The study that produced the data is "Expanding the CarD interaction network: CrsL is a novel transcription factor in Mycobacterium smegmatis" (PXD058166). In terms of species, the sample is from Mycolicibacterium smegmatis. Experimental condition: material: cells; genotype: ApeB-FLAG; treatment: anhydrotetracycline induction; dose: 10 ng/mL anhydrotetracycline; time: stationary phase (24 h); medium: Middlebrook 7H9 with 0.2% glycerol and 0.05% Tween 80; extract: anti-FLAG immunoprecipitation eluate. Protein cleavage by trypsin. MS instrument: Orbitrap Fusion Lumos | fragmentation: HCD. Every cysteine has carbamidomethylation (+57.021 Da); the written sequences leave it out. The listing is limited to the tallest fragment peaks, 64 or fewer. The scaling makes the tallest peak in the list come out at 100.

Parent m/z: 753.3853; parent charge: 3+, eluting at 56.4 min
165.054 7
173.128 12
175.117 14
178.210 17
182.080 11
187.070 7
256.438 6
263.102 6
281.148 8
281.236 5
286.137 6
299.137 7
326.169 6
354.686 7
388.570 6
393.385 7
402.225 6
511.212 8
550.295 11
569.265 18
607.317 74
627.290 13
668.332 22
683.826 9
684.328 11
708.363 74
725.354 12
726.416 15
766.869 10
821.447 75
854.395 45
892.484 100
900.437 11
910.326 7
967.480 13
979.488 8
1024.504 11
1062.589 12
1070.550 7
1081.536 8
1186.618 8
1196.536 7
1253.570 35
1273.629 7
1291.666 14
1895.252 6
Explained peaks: 175.117 is y1 | 187.070 is internal-GE | 286.137 is internal-EVG | 326.169 is internal-PEV | 354.686 is y6^2+ | 402.225 is y7-H2O^2+ | 550.295 is y4 | 569.265 is b5 | 607.317 is y5 | 627.290 is b13^2+ | 668.332 is b6 | 683.826 is b14^2+ | 684.328 is b14^2+ isotope | 708.363 is y6 | 725.354 is b7 | 821.447 is y7 | 854.395 is b8 | 892.484 is y8 | 967.480 is b9 | 1024.504 is b10 | 1062.589 is y10 | 1253.570 is b13 | 1291.666 is y13
Putative IDs:
  DRAPEVGELGGDGLALTGFVER [very strong, 99%]
Modifications: none | Chemical formula: C97H156N28O34 | Precursor error: +0.1 ppm | Matched intensity: 75% | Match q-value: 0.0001 | Protein match: Molecular chaperone (MSMEG_0692, A0QQB2) | Taxon: Mycolicibacterium smegmatis | Measured neutral mass: 2257.134 Da | Residues the ladder does not order: D1-E5, G11-D12, F19-E21